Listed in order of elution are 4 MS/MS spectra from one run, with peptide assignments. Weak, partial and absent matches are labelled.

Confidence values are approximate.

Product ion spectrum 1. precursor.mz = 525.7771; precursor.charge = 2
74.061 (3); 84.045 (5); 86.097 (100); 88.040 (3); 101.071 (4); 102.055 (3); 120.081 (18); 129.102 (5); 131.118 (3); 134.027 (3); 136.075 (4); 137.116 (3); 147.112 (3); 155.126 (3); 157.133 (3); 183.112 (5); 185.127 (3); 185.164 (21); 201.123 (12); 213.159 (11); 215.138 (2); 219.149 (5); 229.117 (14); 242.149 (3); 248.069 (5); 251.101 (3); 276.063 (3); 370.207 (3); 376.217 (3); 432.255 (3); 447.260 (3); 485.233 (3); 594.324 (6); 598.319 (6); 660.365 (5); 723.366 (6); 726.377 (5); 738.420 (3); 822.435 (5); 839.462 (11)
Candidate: LDVQ[Deamidated]FAGTAK - very high
Modified residues: deamidation on Q4; Formula: C47H75N11O16; Taxon: Homo sapiens
Matched peaks:
  147.112 y1
  376.217 y4
  447.260 y5
  594.324 y6
  723.366 y7
  822.435 y8
  229.117 b2
  129.102 y1-H2O
  201.123 a2
  74.061 immonium T
  86.097 immonium L/I
  88.040 immonium D
  120.081 immonium F

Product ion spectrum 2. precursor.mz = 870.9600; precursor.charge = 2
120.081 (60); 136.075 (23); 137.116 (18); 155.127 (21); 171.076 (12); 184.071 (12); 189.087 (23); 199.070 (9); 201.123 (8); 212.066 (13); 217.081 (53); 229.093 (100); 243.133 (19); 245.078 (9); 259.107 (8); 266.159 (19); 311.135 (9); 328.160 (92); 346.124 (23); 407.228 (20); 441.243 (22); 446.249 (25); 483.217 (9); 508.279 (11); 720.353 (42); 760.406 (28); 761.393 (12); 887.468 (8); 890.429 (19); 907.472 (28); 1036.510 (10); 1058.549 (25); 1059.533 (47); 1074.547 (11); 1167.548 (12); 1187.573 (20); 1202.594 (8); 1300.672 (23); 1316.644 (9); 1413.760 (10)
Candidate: NNVILQPLQ[Deamidated]PDTPYK - moderate; or NNVILQ[Deamidated]PLQPDTPYK - very low
Positional isomers that this scan does not fully resolve.
Taxon: Homo sapiens
Matched peaks (top candidate):
  407.228 y3
  508.279 y4
  720.353 y6
  1059.533 y9
  1300.672 y11
  1413.760 y12
  229.093 b2
  328.160 b3
  441.243 b4
  212.066 b2-NH3
  311.135 b3-NH3
  189.087 int DT-CO
  199.070 int DT-H2O
  217.081 int DT
  243.133 int LQ[Deamidated]
  136.075 immonium Y

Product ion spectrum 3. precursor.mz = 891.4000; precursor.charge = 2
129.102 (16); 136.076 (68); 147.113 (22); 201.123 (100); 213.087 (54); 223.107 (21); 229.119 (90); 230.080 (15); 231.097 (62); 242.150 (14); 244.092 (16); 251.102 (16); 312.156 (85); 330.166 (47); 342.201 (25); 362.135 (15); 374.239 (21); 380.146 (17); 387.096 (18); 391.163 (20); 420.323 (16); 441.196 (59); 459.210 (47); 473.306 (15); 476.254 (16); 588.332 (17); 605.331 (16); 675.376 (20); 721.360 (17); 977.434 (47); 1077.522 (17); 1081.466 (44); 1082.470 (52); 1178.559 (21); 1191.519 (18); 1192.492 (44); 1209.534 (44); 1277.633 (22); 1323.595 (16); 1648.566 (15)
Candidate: DLTEIQC[Carbamidomethyl]DMSDVNLK via the M+1 peak - moderate; or DLTEIQ[Deamidated]C[Carbamidomethyl]DMSDVNLK - very low
Deamidation and a 13C precursor both add about 1 Da.
Taxon: Homo sapiens
Matched peaks (top candidate):
  147.113 y1
  374.239 y3
  473.306 y4
  588.332 y5
  675.376 y6
  1081.466 y9
  1209.534 y10
  229.119 b2
  330.166 b3
  459.210 b4
  129.102 y1-H2O
  1191.519 y10-H2O
  1192.492 y10-NH3
  312.156 b3-H2O
  441.196 b4-H2O
  201.123 a2
  213.087 int TE-H2O
  231.097 int TE
  242.150 int IQ
  1082.470 y9 iso1

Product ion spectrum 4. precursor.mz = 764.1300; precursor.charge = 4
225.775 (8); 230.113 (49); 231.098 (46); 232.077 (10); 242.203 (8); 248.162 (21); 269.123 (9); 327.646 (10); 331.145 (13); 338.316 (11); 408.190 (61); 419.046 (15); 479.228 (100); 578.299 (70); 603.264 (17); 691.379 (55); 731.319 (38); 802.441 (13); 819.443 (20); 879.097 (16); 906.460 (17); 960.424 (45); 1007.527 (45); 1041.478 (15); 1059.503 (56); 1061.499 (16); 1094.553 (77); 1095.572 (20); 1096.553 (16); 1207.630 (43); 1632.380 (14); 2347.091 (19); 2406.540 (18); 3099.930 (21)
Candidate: TEDSGLQTQVIAAATQC[Carbamidomethyl]ALSTSQLVAC[Carbamidomethyl]TK via the M+1 peak - high
Modified residues: carbamidomethylation on C17 and carbamidomethylation on C27; Formula: C125H214N36O48S2; Taxon: Homo sapiens
Matched peaks:
  248.162 y2
  408.190 y3
  479.228 y4
  578.299 y5
  691.379 y6
  819.443 y7
  906.460 y8
  1007.527 y9
  1094.553 y10
  1207.630 y11
  231.098 b2
  603.264 b6
  731.319 b7
  960.424 b9
  1059.503 b10
  1041.478 b10-H2O
  230.113 int QT
  232.077 int C[Carbamidomethyl]A
  331.145 int VAC[Carbamidomethyl]

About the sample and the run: The sample material stems from Homo sapiens. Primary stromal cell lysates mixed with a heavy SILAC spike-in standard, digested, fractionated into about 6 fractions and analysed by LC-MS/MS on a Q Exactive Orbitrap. Experimental condition: material: ectopic endometriotic stromal cells; method: SILAC spike-in standard, Q Exactive LC-MS/MS. Proteins were subjected to digestion with trypsin. Fragmentation technique: HCD.